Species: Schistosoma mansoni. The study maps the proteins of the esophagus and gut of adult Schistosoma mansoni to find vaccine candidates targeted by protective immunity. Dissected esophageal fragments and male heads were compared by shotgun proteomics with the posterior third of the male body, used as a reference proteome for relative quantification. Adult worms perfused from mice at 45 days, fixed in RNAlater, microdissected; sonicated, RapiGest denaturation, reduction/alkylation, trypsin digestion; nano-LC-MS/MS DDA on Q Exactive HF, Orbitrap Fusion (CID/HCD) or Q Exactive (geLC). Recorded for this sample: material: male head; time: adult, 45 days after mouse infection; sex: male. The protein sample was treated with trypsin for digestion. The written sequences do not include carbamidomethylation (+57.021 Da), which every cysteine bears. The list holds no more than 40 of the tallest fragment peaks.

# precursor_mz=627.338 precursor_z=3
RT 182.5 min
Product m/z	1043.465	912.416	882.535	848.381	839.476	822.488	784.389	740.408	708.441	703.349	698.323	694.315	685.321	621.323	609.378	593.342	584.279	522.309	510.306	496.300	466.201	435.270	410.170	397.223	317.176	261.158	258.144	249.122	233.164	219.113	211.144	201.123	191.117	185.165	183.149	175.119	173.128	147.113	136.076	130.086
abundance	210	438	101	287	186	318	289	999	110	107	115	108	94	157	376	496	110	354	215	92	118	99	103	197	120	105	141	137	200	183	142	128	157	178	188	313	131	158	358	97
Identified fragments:
- 147.113: y1 +K
- 685.321: y5
- 848.381: y6 +Y
- 496.300: b4
- 609.378: b5 +I
- 708.441: b6 +V
- 822.488: b7 +N
- 130.086: y1-NH3
- 258.144: y2-H2O
- 784.389: y6-CH4SO
- 621.323: precursor-H2O^3
- 397.223: PLW internal
- 510.306: PLWI internal
- 136.076: imm. Y
Peptide matches:
1) VPLWIVNPLYYM[Oxidation]VEK, probability 0.99
Molecular formula: C92H138N18O22S
Calculated mass: 1878.9954 Da
Bond coverage: 7 of 14
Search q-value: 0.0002
Observed mass: 1878.992 Da
Residues the ladder does not order: V1-W4, P8-L9, Y11-E14
Likely interfering peptide: FAVEHNVDMVFASFIR (3+), giving y1 175.119, b2 219.113, y3 435.270, b5 584.279, y5 593.342, b6 698.323, y6 740.408, y7 839.476, b8 912.416, b9 1043.465